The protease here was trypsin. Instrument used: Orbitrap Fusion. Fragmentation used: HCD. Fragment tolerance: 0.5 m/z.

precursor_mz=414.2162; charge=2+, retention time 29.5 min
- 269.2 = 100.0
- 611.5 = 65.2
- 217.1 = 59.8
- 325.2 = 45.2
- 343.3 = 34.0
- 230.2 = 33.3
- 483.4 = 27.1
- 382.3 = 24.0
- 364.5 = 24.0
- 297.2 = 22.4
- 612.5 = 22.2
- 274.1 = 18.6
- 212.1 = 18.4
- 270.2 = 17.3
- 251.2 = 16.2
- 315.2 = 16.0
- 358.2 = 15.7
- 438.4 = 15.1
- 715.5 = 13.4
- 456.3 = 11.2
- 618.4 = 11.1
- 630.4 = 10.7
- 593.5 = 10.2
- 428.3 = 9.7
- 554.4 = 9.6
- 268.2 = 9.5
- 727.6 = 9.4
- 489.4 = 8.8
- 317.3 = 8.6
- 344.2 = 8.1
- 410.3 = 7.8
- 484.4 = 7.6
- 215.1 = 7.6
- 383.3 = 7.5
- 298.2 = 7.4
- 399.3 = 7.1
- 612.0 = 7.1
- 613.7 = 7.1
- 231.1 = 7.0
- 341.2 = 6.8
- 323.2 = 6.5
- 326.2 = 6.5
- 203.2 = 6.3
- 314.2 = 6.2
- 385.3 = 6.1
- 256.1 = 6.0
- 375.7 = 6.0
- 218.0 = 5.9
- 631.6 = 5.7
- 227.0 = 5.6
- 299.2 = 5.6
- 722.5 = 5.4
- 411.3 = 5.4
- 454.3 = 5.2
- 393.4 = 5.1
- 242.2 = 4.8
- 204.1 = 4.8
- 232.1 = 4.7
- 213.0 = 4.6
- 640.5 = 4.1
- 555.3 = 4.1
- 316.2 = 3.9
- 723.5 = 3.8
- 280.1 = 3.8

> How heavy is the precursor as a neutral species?
A neutral mass of 826.418 Da follows from (m/z − 1.00728) × 2.

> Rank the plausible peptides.
SEGATILH
Conf.: secure
Other contenders: none

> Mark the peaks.
b(2)	217.1
y(4)++	242.2
y(2)-H2O	251.2
b(3)-H2O	256.1
y(2)	269.2
b(3)	274.1
y(3)	382.3
y(3) isotope	383.3
b(5)-H2O	428.3
y(4)	483.4
y(4) isotope	484.4
y(5)	554.4
y(5) isotope	555.3
y(6)	611.5
y(7)-H2O	722.5